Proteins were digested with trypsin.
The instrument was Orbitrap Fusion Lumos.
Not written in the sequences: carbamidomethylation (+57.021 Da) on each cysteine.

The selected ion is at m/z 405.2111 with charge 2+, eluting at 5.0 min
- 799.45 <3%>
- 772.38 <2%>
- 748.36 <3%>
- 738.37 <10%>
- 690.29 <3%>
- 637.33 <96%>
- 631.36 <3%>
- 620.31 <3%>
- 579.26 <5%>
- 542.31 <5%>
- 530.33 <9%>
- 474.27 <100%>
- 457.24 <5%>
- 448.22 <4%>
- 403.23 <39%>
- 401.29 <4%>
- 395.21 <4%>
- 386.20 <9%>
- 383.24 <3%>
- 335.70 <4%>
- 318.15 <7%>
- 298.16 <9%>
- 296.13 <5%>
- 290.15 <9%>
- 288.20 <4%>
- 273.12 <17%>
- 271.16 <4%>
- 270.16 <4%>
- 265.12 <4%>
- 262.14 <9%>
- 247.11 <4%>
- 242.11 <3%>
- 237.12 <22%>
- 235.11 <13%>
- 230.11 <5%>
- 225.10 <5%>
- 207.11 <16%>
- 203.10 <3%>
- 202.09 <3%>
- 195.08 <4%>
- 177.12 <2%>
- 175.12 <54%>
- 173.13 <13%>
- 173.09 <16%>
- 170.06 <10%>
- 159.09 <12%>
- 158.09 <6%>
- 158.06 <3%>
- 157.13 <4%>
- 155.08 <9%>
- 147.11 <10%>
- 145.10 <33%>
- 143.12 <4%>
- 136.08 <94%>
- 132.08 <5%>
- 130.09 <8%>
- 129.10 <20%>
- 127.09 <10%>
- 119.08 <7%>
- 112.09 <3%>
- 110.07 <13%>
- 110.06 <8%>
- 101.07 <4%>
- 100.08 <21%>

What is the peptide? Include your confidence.
ATYALDR
Confidence: 99%

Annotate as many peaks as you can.
ion	m/z
y1	175.12
y2	290.15
y3	403.23
y4	474.27
y5	637.33
y6	738.37
b2	173.09
y1-NH3	158.09
y2-NH3	273.12
y3-NH3	386.20
y4-NH3	457.24
y5-NH3	620.31
b2-H2O	155.08
b3-H2O	318.15
a2	145.10
internal YA-CO	207.11
internal YA	235.11
internal TY-CO	237.12
internal TY-H2O	247.11
internal TY	265.12
R-NH3 immonium	112.09
Y immonium	136.08

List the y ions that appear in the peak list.
y1, y2, y3, y4, y5 and y6.

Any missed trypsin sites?
No missed cleavages.